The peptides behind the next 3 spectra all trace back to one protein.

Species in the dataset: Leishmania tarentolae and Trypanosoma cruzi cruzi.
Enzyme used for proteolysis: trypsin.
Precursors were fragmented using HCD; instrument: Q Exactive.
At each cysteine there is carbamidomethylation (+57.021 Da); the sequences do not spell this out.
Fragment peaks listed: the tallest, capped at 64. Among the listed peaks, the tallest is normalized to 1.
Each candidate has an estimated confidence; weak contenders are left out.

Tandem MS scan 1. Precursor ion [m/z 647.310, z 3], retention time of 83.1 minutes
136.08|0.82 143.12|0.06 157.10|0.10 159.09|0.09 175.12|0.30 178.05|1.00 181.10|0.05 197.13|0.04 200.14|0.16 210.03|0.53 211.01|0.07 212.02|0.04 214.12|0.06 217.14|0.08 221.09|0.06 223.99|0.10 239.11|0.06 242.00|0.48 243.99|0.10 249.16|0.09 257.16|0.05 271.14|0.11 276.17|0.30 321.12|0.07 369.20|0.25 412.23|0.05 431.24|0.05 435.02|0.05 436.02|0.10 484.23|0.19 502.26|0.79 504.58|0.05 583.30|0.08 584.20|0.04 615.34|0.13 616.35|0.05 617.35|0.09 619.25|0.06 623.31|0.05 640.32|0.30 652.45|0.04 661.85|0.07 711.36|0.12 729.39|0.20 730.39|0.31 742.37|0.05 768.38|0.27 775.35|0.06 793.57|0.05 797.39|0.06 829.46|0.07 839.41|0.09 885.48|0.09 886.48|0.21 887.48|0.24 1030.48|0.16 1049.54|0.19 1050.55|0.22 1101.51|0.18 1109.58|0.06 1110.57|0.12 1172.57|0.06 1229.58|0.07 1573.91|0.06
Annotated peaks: 136.08 is Y immonium; 159.09 is W immonium; 175.12 is y1; 214.12 is internal AAA; 271.14 is internal AAAG; 369.20 is y3; 412.23 is internal RPSA; 484.23 is y4; 583.30 is y5; 619.25 is b5; 640.32 is y6; 711.36 is y7; 768.38 is y8; 775.35 is b6; 839.41 is y9; 1030.48 is b9; 1101.51 is b10; 1172.57 is b11; 1229.58 is b12
Sequence: [Gln->pyro-Glu]-QSAYWRPSAAAGAGVDGHR (confidence 99%)

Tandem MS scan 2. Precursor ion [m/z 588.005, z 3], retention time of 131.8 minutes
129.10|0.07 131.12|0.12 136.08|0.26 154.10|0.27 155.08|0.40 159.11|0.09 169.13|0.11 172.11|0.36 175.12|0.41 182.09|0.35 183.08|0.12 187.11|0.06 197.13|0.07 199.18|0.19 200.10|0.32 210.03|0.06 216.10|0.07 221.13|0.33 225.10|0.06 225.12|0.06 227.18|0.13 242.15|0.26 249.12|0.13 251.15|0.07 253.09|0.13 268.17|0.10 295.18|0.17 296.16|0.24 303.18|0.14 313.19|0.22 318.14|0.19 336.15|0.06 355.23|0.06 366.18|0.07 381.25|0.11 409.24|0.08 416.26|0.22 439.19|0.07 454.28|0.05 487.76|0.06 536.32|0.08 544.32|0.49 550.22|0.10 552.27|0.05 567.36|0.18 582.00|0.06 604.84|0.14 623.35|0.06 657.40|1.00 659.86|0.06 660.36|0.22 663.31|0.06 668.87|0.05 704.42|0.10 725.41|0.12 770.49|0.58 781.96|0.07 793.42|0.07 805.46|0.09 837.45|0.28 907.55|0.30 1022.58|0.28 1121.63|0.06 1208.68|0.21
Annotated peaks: 159.11 is internal SV-CO; 172.11 is a2; 175.12 is y1; 182.09 is b2-H2O; 183.08 is b2-NH3; 187.11 is internal SV; 199.18 is internal LL-CO; 200.10 is b2; 216.10 is internal QS; 225.10 is internal DH-CO; 227.18 is internal LL; 242.15 is internal LQ; 251.15 is internal HL; 253.09 is internal DH; 295.18 is b3-H2O; 296.16 is b3-NH3; 303.18 is y2; 313.19 is b3; 355.23 is internal LLQ; 366.18 is internal DHL; 409.24 is b4-NH3; 416.26 is y3; 439.19 is internal SVDH; 454.28 is y7++; 487.76 is b9-H2O++; 536.32 is b5-H2O; 544.32 is y4; 582.00 is parent-H2O+++; 604.84 is y10++; 623.35 is b6-H2O; 657.40 is y5; 659.86 is y11-H2O++; 660.36 is y11-NH3++; 668.87 is y11++; 725.41 is y12++; 770.49 is y6; 781.96 is y13++; 837.45 is b8-H2O; 907.55 is y7; 1022.58 is y8; 1121.63 is y9; 1208.68 is y10
Sequence: QALLQSVDHLLQLQR (confidence 99%)

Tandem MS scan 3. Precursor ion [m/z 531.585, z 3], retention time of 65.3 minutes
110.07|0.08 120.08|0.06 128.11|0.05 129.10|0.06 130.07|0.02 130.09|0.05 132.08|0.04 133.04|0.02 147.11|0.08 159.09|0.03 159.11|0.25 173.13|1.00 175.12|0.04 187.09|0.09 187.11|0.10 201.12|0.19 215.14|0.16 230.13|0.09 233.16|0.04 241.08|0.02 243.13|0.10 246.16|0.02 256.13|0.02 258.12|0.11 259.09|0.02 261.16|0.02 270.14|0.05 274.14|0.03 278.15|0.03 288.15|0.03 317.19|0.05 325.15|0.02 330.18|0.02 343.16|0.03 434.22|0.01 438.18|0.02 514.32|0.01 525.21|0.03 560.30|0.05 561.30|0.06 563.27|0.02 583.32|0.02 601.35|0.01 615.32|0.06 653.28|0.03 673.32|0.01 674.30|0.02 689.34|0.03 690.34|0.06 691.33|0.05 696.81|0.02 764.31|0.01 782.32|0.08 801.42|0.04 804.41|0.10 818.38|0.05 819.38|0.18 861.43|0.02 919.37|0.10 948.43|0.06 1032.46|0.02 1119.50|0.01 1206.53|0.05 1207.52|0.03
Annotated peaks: 110.07 is H immonium; 129.10 is y1-H2O; 130.09 is y1-NH3; 133.04 is C(cam) immonium; 147.11 is y1; 159.11 is internal SV-CO; 173.13 is a2; 187.11 is internal SV; 201.12 is b2; 256.13 is internal SVS-H2O; 270.14 is b3-H2O; 274.14 is internal SVS; 278.15 is y2; 288.15 is b3; 438.18 is y3; 525.21 is y4; 653.28 is y5; 696.81 is y12++; 764.31 is y6-H2O; 782.32 is y6; 919.37 is y7; 1032.46 is y8; 1119.50 is y9; 1206.53 is y10
Sequence: SLSVSSLHEQSCMK (confidence 99%)
Likely also present: AWLQEEASK, charge 2, m/z 531.27; its peaks: 258.12 is b2; 434.22 is y4; 563.27 is y5; 691.33 is y6; 804.41 is y7

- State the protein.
  Uncharacterized protein (LtaPh_3317300, A0A640KWM2, Leishmania tarentolae).

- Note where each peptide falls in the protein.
  QSAYWRPSAAAGAGVDGHR (291-309), QALLQSVDHLLQLQR (330-344), SLSVSSLHEQSCMK (458-471).

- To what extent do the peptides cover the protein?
  9% (48 of 526 residues).